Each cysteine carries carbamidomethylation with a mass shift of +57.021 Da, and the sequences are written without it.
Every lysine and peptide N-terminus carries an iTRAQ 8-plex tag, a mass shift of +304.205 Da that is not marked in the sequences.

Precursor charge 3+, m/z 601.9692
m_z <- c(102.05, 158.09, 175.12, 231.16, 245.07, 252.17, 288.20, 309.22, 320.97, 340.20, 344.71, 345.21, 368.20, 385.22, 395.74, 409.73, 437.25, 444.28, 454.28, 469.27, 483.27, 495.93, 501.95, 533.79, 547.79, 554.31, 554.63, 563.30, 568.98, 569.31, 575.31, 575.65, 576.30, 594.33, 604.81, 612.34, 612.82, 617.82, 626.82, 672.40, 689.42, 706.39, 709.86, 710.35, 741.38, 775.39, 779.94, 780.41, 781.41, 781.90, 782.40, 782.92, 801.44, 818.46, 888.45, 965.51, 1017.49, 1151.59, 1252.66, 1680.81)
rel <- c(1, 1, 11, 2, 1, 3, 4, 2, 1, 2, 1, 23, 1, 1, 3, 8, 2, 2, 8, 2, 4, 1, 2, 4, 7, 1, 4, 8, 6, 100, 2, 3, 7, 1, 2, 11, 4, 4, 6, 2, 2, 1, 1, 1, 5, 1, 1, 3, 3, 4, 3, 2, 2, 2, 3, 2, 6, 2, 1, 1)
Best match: RIDEFEGTPS[+79.9663]IR
Confidence in the match: moderate, 80%
Other possibilities: RIDEFEGT[+79.9663]PSIR - very low, 20%
These differ only in where the modification sits.
Protein's organism: Phaeodactylum tricornutum
Precursor neutral mass: 1802.886 Da
Peaks accounted for for the first candidate:
precursor-H3PO4+++: 569.31
b3++: 345.21
y6-H3PO4: 612.34
y1: 175.12
y4-H3PO4: 454.28
b4++: 409.73
b7++: 576.30
b6++: 547.79
b8++: 626.82
y9-H3PO4: 1017.49
y7-H3PO4: 741.38
y2: 288.20
b5++: 483.27
b8-H2O++: 617.82
y8-H3PO4: 888.45
b4: 818.46
b1++: 231.16
b7: 1151.59
b3: 689.42
b4-NH3: 801.44
b3-NH3: 672.40
b5: 965.51
y1-NH3: 158.09
b8: 1252.66
b10-H3PO4++: 709.86
imm E: 102.05
DE internal: 245.07

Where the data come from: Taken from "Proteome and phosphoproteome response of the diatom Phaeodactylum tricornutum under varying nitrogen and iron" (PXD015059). Species: Phaeodactylum tricornutum. Sample details: material: cells. The peptides come from proteins digested with trypsin. Acquired on LTQ Orbitrap Velos.